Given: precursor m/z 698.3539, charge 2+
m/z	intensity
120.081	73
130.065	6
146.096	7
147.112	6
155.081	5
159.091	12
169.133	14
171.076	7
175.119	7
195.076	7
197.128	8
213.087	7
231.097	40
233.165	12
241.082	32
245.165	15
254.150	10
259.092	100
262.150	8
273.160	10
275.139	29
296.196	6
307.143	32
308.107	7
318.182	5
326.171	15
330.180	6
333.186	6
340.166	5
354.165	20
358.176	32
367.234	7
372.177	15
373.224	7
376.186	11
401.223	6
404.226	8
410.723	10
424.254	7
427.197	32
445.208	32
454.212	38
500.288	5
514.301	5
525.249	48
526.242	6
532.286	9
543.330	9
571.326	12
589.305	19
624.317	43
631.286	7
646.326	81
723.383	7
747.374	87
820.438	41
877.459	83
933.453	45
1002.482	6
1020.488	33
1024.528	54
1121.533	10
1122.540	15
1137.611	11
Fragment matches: 147.11 [y1 +K] | 307.14 [y2 +C(cam)] | 454.21 [y3 +F] | 525.25 [y4 +A] | 624.32 [y5 +V] | 723.38 [y6 +V] | 820.44 [y7 +P] | 410.72 [y7^2+] | 877.46 [y8 +G] | 1024.53 [y9 +F] | 1137.61 [y10 +I] | 259.09 [b2 +EE] | 372.18 [b3 +I] | 241.08 [b2-H2O] | 354.17 [b3-H2O] | 231.10 [a2] | 155.08 [int GP] | 169.13 [int PV-CO] | 197.13 [int PV] | 254.15 [int GPV] | 296.20 [int PVV] | 308.11 [int FC(cam)] | 318.18 [int IFG] | 367.23 [int PVVA] | 514.30 [int PVVAF] | 120.08 [imm F]
ID: EEIFGPVVAFC(cam)K (99%)
Error: +2.0 ppm; Explained intensity: 53%; Observed mass: 1394.693 Da; Order not shown by the fragments: none

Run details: The digesting enzyme was trypsin. Fragmentation by HCD; spectra measured on Q Exactive HF.